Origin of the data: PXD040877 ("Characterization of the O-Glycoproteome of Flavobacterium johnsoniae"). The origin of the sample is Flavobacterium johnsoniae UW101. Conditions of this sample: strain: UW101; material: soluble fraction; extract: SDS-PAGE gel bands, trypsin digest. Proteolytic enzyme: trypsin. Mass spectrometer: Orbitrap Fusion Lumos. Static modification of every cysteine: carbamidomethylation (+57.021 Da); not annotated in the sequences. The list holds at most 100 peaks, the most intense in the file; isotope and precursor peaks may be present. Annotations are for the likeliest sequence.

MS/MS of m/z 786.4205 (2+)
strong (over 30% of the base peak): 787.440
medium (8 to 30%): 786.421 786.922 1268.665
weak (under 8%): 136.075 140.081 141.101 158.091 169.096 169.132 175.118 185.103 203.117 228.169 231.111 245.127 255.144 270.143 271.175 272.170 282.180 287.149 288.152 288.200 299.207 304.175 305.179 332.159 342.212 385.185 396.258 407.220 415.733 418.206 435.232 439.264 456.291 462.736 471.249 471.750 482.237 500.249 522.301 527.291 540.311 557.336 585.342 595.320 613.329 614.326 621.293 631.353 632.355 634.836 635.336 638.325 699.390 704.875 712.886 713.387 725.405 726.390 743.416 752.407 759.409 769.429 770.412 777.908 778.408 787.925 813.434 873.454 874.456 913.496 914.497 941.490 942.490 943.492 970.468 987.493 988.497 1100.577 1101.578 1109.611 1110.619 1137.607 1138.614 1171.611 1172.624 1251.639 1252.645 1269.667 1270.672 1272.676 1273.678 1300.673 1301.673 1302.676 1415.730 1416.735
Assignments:
175.118,y1 +R
272.170,y2 +P
435.232,y3 +Y
631.353,y5 +PV
759.409,y6 +Q
873.454,y7 +N
987.493,y8 +N
1100.577,y9 +L
1171.611,y10 +A
1268.665,y11 +P
634.836,y11++
712.886,y12++ +R
304.175,b2 +FR
585.342,b5 +PAL
699.390,b6 +N
813.434,b7 +N
407.220,b7++
941.490,b8 +Q
471.249,b8++
1137.607,b10 +PV
1300.673,b11 +Y
158.091,y1-NH3
255.144,y2-NH3
418.206,y3-NH3
970.468,y8-NH3
1251.639,y11-NH3
287.149,b2-NH3
462.736,b8-NH3++
913.496,a8
1109.611,a10
1272.676,a11
777.908,parent-NH3++
786.421,parent++
141.101,internal PA-CO
169.096,internal PA
282.180,internal PAL
638.325,internal PALNNQ
136.075,Imm-Y
288.152,b2-NH3 13C
305.179,b2 13C
471.750,b8++ 13C
632.355,y5 13C
635.336,y11++ 13C
713.387,y12++ 13C
778.408,parent-NH3++ 13C
786.922,parent++ 13C
874.456,y7 13C
914.497,a8 13C
942.490,b8 13C
943.492,b8 13C2
988.497,y8 13C
1101.578,y9 13C
1110.619,a10 13C
1138.614,b10 13C
1172.624,y10 13C
1252.645,y11-NH3 13C
1269.667,y11 13C
1270.672,y11 13C2
1273.678,a11 13C
1301.673,b11 13C
1302.676,b11 13C2
Likeliest peptide: FRPALNNQPVYPR [firm]
Molecular formula: C72H110N22O18
Monoisotopic mass: 1570.8368 Da
Mass error: -6.6 ppm
Share of listed intensity explained: 47%
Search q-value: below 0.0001
Protein's organism: Flavobacterium johnsoniae
Order not shown by the fragments: P9-V10